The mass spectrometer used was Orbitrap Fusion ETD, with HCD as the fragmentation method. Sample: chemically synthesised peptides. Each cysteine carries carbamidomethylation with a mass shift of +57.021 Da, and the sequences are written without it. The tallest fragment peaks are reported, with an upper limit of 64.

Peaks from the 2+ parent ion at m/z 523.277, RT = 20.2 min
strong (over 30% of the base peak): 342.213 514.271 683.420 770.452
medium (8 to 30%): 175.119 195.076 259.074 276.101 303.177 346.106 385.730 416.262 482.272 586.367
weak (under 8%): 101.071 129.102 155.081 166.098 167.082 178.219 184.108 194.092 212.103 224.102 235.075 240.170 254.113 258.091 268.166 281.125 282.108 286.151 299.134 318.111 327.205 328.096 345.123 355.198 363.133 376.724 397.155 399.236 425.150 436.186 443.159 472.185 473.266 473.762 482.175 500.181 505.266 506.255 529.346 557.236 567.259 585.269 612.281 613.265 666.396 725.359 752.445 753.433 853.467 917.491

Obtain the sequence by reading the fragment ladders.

Charge 2+ and m/z 523.277 put the neutral mass of the precursor at 1044.539 Da.

Reading from the C-terminal end, the y series starts at water plus a proton (19.018):
y1 175.119: +156.101 = R
y2 303.177: +128.058 = Q
y3 416.262: +113.085 = L/I
y4 529.346: +113.084 = L/I
y5 586.367: +57.021 = G
y6 683.420: +97.053 = P
y7 770.452: +87.032 = S
y8 917.491: +147.039 = M(+15.99)
MH+ exceeds the last y ion by 128.06, corresponding to Q

The b series goes from the N-terminus, and its starting value is a proton (1.007):
b2 276.101: +275.094 = possibly M(+15.99) + Q (order not shown)
b3 363.133: +87.032 = S

Sequence matched: QM(ox)SPGIIQR (theoretical mass 1044.539 Da). Caveat: nothing in these steps tells L from I.

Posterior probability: 99%
Annotation:
175.119	y1
303.177	y2
416.262	y3
529.346	y4
586.367	y5
683.420	y6
342.213	y6^2+
770.452	y7
385.730	y7^2+
917.491	y8
276.101	b2
363.133	b3
286.151	y2-17
399.236	y3-17
666.396	y6-17
752.445	y7-18
753.433	y7-17
376.724	y7-18^2+
212.103	b2-64
258.091	b2-18
259.074	b2-17
299.134	b3-64
345.123	b3-18
346.106	b3-17
443.159	b4-17
500.181	b5-17
612.281	b6-18
613.265	b6-17
725.359	b7-18
101.071	a1
514.271	parent-18^2+
155.081	internal-PG
235.075	internal-M(ox)S
268.166	internal-PGI
355.198	internal-SPGI